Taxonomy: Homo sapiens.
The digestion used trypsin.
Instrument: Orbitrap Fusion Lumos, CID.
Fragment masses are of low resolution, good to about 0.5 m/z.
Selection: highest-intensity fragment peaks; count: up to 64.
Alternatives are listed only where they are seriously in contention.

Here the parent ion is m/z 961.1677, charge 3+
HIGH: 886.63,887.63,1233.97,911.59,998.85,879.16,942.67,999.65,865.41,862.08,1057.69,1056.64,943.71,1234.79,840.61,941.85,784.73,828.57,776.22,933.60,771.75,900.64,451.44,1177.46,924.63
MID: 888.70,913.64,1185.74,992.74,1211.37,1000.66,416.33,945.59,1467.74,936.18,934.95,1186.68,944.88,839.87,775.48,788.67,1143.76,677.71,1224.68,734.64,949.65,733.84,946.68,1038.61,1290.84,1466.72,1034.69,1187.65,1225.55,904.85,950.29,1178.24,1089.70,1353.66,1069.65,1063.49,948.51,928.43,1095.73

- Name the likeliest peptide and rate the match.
  (+304.21)-EITFENGEELTEEGLPFLILFH
Probability: 0.99

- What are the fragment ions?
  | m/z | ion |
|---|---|
| 416.33 | y3 |
| 886.63 | y7 |
| 1056.64 | y9 |
| 1185.74 | y10 |
| 924.63 | b5 |
| 1095.73 | b7 |
| 1353.66 | b9 |
| 1466.72 | b10 |
| 784.73 | b11++ |
| 941.85 | b14++ |
| 998.85 | b15++ |
| 1177.46 | b18++ |
| 1233.97 | b19++ |
| 775.48 | b11-H2O++ |
| 913.64 | b13++ or y16-H2O++ |
| 1224.68 | b8 or y21++ |
| 1186.68 | y10 isotope |